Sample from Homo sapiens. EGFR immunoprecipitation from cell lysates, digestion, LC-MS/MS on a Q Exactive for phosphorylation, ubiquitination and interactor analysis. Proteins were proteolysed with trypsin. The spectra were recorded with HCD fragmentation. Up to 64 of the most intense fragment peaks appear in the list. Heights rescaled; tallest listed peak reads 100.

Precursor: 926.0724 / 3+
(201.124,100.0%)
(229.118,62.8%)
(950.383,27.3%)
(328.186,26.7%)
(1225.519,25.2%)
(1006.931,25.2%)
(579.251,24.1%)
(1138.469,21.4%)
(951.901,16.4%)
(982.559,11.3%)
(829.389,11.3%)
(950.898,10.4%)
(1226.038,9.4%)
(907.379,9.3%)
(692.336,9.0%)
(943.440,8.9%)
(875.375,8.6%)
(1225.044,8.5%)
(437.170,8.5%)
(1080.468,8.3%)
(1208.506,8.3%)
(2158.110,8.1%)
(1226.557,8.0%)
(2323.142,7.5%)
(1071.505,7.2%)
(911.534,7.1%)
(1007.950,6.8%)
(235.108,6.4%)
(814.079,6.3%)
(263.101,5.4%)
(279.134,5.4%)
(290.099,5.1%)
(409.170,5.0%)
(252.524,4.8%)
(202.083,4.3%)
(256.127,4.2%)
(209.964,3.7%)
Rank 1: DIVSSDFLSNM[Oxidation]SMDFQNHLGSC[Carbamidomethyl]QK
Est. probability: 45%
Also possible: DIVSSDFLSNMSM[Oxidation]DFQNHLGSC[Carbamidomethyl]QK 45%
Same sequence; the site is what is uncertain.
Measured neutral mass: 2775.195 Da
Matched peaks (top candidate): a2 201.124; internal-SN 202.083; b2 229.118; internal-DF-CO 235.108; internal-DF 263.101; internal-SSD 290.099; b3 328.186; y5 579.251; y6 692.336; y7 829.389; y8 943.440; y16++ 950.383; y17++ 1006.931; y9 1071.505; y18++ 1080.468; b11-NH3 1208.506; b11 1225.519